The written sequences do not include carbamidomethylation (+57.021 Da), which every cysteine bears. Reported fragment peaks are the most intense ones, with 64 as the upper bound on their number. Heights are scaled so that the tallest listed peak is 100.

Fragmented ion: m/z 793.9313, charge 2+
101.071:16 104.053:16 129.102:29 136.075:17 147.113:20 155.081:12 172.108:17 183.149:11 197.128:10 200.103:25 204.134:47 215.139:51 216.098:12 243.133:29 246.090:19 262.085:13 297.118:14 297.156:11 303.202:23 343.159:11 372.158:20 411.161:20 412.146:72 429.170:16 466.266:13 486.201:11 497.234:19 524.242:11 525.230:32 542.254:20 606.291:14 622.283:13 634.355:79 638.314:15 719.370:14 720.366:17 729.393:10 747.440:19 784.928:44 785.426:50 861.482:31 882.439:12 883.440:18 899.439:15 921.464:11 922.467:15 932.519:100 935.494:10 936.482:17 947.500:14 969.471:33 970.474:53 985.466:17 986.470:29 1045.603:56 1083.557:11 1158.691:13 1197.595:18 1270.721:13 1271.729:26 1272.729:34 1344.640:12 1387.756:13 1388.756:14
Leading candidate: QANDLIANLPAYVGK, 99%
Calculated mass: 1585.8464 Da
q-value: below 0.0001
Ions assigned: y1 at 147.113 | y2 at 204.134 | y3 at 303.202 | y4 at 466.266 | y6 at 634.355 | y7 at 747.440 | y8 at 861.482 | y9 at 932.519 | y10 at 1045.603 | y11 at 1158.691 | y13 at 1387.756 | b2 at 200.103 | b4 at 429.170 | b5 at 542.254 | y1-H2O at 129.102 | b3-NH3 at 297.118 | b4-H2O at 411.161 | b4-NH3 at 412.146 | b5-H2O at 524.242 | b5-NH3 at 525.230 | b6-NH3 at 638.314 | b9-H2O at 935.494 | b9-NH3 at 936.482 | a1 at 101.071 | a2 at 172.108 | precursor-H2O 2+ at 784.928 | internal NDL at 343.159 | imm Y at 136.075 | precursor-H2O 2+ iso1 at 785.426 | y13 iso1 at 1388.756
Probably mixed in: EIM(ox)NLSYLAEQMK (2+, m/z 793.38): b2 at 243.133 | y5 at 606.291 | y6 at 719.370 | y7 at 882.439 | y8 at 969.471

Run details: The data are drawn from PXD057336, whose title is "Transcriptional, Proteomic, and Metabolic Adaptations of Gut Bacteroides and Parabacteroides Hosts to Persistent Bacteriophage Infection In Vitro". The study asks how gut Bacteroides and Parabacteroides hosts adapt to persistent phage infection (crAss-like and other phages), allowing phage and host to coexist. Four phage-host pairs were serially co-cultured with phage, or without phage as controls, for 5 days in FAB medium, with 4 biological replicates each. Cell pellets and culture supernatants were collected at mid-log phase on day 5 for proteomics. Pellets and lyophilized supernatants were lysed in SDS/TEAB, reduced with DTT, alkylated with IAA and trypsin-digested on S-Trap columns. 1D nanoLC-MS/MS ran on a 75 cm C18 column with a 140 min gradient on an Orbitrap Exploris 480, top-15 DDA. Enzymatic digestion was performed using trypsin. Fragmentation by HCD; spectra measured on Orbitrap Exploris 480.